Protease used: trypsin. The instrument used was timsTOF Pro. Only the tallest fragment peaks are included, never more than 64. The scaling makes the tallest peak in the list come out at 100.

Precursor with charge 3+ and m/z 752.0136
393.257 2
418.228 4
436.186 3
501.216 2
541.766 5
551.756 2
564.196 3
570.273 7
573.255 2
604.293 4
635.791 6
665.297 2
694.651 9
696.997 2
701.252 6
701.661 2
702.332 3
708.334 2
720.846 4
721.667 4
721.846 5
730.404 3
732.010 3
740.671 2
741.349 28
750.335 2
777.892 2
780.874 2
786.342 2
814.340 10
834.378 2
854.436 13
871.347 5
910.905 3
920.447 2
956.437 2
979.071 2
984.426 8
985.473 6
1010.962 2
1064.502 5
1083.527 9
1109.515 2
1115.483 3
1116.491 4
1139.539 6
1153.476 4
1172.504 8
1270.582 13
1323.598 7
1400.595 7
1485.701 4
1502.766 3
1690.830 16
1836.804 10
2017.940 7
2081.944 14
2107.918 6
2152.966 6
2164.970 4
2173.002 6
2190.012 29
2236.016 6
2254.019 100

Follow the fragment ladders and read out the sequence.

Charge 3+ and m/z 752.0136 put the neutral mass of the precursor at 2253.019 Da.

y ions read from the C-terminal end; the starting point is water plus a proton (19.018):
y(n) 418.228: +399.210 = residues left unassigned
y(n) 604.293: +186.065 = perhaps W, or A + D, or E + G (order unknown)
y(n) 741.349: +137.056 = H
y(n) 854.436: +113.087 = L/I
y(n) 985.473: +131.037 = M
y(n) 1139.539: +154.066 = perhaps G + P (order unknown)
y(n) 1270.582: +131.043 = M
y(n) 1690.830: +420.248 = residues left unassigned
y(n) 2081.944: +391.114 = residues left unassigned
y(n) 2152.966: +71.022 = A
From the final y ion to the whole peptide (MH+): 101.06 = T

b ladder, starting at 1.007 for a proton, read from the N-terminus:
b(n) 564.196: +563.189 = residues left unassigned
b(n) 701.252: +137.056 = H
b(n) 814.340: +113.088 = L/I
b(n) 871.347: +57.007 = G
b(n) 984.426: +113.079 = L/I
b(n) 1115.483: +131.057 = M
b(n) 1172.504: +57.021 = G
b(n) 1400.595: +228.091 = perhaps M + P, or N + N (order unknown)
b(n) 1836.804: +436.209 = residues left unassigned
b(n) 2107.918: +271.114 = perhaps D + R (order unknown)
Whole peptide (MH+, less water) minus the last b ion: 128.10 = K

Across the two ladders, b 1172.504 to the complement of y 985.473: 97.06 = P

The steps fix TA[391.114 Da]HLGLMGPMLH[186.065 Da][271.114 Da]K, where a mass stands for residues that they leave open. L = Leu or Ile.

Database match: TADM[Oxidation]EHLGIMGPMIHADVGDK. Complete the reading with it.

The gap of 391.114 is DM[Oxidation]E, calculated 391.105.
The gap of 186.065 is AD, calculated 186.064.
The gap of 271.114 is VGD, calculated 271.117.
The peptide's calculated mass is 2253.023 Da.

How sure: 99%
What each peak is: 418.228 is y4, 604.293 is y6 +AD, 741.349 is y7 +H, 854.436 is y8 +I, 985.473 is y9 +M, 541.766 is y10²⁺ +P, 1139.539 is y11 +G, 570.273 is y11²⁺, 1270.582 is y12 +M, 635.791 is y12²⁺, 720.846 is y14²⁺ +GI, 1690.830 is y16 +HL, 2081.944 is y19 +DM[Oxidation]E, 694.651 is y19³⁺, 2152.966 is y20 +A, 564.196 is b5, 701.252 is b6 +H, 814.340 is b7 +L, 871.347 is b8 +G, 436.186 is b8²⁺, 984.426 is b9 +I, 1115.483 is b10 +M, 1172.504 is b11 +G, 1400.595 is b13 +PM, 1836.804 is b17, 2107.918 is b20 +VGD, 1064.502 is y10-H2O, 2017.940 is y19-CH4SO, 750.335 is b7-CH4SO, 920.447 is b9-CH4SO, 786.342 is a7, 2254.019 is p, 1116.491 is b10 M+1